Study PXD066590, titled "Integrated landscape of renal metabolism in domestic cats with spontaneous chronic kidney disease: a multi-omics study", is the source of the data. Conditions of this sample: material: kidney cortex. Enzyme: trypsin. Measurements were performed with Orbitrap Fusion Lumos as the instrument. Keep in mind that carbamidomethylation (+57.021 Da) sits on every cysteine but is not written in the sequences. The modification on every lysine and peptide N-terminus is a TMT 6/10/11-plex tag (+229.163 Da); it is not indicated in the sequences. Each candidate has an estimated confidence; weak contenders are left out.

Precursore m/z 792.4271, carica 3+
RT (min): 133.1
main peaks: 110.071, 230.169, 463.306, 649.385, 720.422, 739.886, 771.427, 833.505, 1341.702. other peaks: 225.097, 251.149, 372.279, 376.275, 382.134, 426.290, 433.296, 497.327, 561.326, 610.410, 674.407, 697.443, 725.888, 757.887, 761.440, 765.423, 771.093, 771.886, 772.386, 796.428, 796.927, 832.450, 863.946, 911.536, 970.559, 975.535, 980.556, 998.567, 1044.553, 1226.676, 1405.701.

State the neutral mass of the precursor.
Mass (neutral) 2374.259 Da, computed as (m/z − 1.00728) × 3.

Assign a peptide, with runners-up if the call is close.
#1 M(ox)IALSVDSVEDHLAWSK (0.99)

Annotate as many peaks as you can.
immonium H = 110.071, whole tag = 230.169, int HL = 251.149, y1 = 376.275, int EDH = 382.134, b2-CH4SO = 426.290, y2 = 463.306, b3-CH4SO = 497.327, b3 = 561.326, b4-CH4SO = 610.410, y3 = 649.385, b4 = 674.407, b5-CH4SO = 697.443, y4 = 720.422, b5 = 761.440, precursor-CH4SO³⁺ = 771.093, b12²⁺ = 771.886, b12²⁺+i = 772.386, y5 = 833.505, b14²⁺ = 863.946, b7-CH4SO = 911.536, y6 = 970.559, b7 = 975.535, b8-CH4SO = 998.567, b8-H2O = 1044.553, b10-CH4SO = 1226.676, b11-CH4SO = 1341.702, b11 = 1405.701

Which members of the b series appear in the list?
b3, b4, b5, b7, b11, b12 and b14.